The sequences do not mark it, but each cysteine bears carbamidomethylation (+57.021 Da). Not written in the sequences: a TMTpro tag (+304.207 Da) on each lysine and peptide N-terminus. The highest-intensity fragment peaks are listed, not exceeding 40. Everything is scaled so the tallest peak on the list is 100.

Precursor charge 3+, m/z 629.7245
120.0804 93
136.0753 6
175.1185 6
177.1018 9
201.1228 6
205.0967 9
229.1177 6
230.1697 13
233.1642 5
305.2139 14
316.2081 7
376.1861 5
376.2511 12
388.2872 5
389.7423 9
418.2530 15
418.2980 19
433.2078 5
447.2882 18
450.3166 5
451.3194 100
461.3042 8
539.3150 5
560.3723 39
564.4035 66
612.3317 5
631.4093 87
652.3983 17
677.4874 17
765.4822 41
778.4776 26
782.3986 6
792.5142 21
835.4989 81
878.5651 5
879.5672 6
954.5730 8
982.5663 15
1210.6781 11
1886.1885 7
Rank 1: AALAFGFLDLLK (confidence 0.99)
PTMs: only the fixed ones
Calculated mass: 1886.1527 Da
Mass error: -0.5 ppm
Share of listed intensity explained: 77%
Bonds covered: 11 of 11
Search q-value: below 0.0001
Taxon: Mus musculus
Precursor neutral mass: 1886.152 Da
Identified fragments:
y(1) 451.3194
y(2) 564.4035
y(3) 677.4874
y(4) 792.5142
b(1) 376.2511
b(2) 447.2882
b(3) 560.3723
b(4) 631.4093
b(5) 778.4776
b(6) 835.4989
b(7) 982.5663
b(9) 1210.6781
a(7) 954.5730
internal FG-CO 177.1018
internal LD-CO 201.1228
internal FG 205.0967
internal LD 229.1177
internal FLD 376.1861
internal GFLD 433.2078
immonium F 120.0804
whole tag 305.2139

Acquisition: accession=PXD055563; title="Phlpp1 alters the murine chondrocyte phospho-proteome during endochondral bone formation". organism=Mus musculus. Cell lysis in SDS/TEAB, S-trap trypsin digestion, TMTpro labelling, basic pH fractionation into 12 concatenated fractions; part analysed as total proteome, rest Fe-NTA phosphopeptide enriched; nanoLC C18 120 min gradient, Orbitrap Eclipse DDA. The sample: material: chondrocytes; extract: total protein (unenriched); fraction: 06. Digestion of the proteins employed trypsin.